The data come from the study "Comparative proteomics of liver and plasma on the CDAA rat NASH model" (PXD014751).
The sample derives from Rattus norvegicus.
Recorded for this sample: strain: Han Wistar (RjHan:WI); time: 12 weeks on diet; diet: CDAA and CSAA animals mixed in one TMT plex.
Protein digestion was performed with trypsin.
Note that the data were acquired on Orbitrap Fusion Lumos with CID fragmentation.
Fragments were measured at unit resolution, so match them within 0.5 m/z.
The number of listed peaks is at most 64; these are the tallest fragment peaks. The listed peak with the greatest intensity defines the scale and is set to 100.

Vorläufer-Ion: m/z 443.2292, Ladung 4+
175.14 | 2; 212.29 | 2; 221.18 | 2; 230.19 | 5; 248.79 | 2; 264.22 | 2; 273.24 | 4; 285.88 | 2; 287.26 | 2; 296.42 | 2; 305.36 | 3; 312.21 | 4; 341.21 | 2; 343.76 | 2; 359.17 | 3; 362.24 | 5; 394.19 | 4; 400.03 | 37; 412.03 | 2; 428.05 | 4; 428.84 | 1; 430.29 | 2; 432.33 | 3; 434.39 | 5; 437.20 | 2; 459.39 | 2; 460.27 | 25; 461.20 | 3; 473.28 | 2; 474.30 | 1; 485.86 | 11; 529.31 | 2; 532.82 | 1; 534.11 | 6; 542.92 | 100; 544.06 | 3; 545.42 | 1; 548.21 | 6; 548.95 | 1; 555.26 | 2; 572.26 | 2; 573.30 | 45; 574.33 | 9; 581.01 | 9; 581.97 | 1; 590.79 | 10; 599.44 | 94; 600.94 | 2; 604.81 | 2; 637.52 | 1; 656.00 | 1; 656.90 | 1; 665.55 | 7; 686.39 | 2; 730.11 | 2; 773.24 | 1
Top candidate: [TMT6plex]-ETILNDREEEHR, almost certain
Modifications: a TMT 6/10/11-plex tag on the N-terminus | Molecular formula: C70[13C]4H121N22[15N]O27 | Calculated mass: 1768.8907 Da | Precursor error: -1.7 ppm | Share of listed intensity explained: 75% | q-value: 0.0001 | Observed mass: 1768.888 Da
Explained peaks:
175.14 | 2 ?; 212.29 | 2 ?; 221.18 | 2 ?; 230.19 | 5 ?; 248.79 | 2 ?; 264.22 | 2 ?; 273.24 | 4 ?; 285.88 | 2 ?; 287.26 | 2 ?; 296.42 | 2 ?; 305.36 | 3 ?; 312.21 | 4 y2; 341.21 | 2 ?; 343.76 | 2 ?; 359.17 | 3 b1; 362.24 | 5 ?; 394.19 | 4 ?; 400.03 | 37 y9+++; 412.03 | 2 ?; 428.05 | 4 ?; 428.84 | 1 ?; 430.29 | 2 ?; 432.33 | 3 a2; 434.39 | 5 ?; 437.20 | 2 ?; 459.39 | 2 ?; 460.27 | 25 b2; 461.20 | 3 b2 M+1; 473.28 | 2 ?; 474.30 | 1 ?; 485.86 | 11 y7++; 529.31 | 2 ?; 532.82 | 1 ?; 534.11 | 6 ?; 542.92 | 100 y8++; 544.06 | 3 ?; 545.42 | 1 ?; 548.21 | 6 ?; 548.95 | 1 ?; 555.26 | 2 b3-H2O; 572.26 | 2 ?; 573.30 | 45 b3; 574.33 | 9 b3 M+1; 581.01 | 9 ?; 581.97 | 1 ?; 590.79 | 10 ?; 599.44 | 94 y9++; 600.94 | 2 b8++; 604.81 | 2 ?; 637.52 | 1 ?; 656.00 | 1 ?; 656.90 | 1 ?; 665.55 | 7 b9++; 686.39 | 2 b4; 730.11 | 2 ?; 773.24 | 1 ?